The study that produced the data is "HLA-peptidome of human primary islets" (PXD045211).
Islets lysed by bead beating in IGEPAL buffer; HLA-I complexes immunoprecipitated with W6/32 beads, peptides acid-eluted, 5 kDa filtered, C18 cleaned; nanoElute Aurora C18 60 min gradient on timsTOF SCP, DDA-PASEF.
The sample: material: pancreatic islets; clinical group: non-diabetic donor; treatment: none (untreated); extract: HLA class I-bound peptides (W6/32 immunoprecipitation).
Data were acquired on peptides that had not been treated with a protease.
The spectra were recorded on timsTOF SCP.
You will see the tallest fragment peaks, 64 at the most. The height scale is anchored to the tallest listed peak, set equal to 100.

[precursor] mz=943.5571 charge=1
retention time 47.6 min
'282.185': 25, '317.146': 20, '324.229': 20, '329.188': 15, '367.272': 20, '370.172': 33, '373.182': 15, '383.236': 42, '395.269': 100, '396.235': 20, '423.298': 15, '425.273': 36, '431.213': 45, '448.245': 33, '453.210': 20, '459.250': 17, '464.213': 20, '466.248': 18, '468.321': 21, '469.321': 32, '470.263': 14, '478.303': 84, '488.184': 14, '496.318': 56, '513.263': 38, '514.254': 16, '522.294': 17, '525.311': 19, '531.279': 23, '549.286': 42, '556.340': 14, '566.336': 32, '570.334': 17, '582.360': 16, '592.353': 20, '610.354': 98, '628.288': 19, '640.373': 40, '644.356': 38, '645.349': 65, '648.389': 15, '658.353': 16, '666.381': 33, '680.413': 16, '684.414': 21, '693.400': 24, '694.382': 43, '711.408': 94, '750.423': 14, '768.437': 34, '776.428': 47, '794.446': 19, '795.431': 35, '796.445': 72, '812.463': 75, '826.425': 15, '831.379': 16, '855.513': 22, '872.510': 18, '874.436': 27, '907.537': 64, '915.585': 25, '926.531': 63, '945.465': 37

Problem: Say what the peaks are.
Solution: y4 at 448.245 | y5 at 549.286 | y8 at 872.510 | b3 at 282.185 | b4 at 395.269 | b5 at 496.318 | b6 at 610.354 | b7 at 711.408 | b8 at 812.463 | y4-17 at 431.213 | y5-18 at 531.279 | y6-18 at 644.356 | y6-17 at 645.349 | b5-18 at 478.303 | b6-18 at 592.353 | b7-18 at 693.400 | b7-17 at 694.382 | b8-18 at 794.446 | b8-17 at 795.431 | a4 at 367.272 | a5 at 468.321 | a6 at 582.360 | precursor-17 at 926.531 | internal TNT at 317.146 | internal PIL at 324.229 | internal LTN at 329.188 | internal PILT at 425.273 | internal PILTNT at 640.373

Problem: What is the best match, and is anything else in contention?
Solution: APILTNTTL
Confidence: 99%
Alternative assignments: none found

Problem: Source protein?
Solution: Syndetin (VPS50, Q96JG6), residues 604 to 612.

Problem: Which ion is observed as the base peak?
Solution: Peak m/z 395.269 -> b4: the first 4 residues (APIL), charge 1+.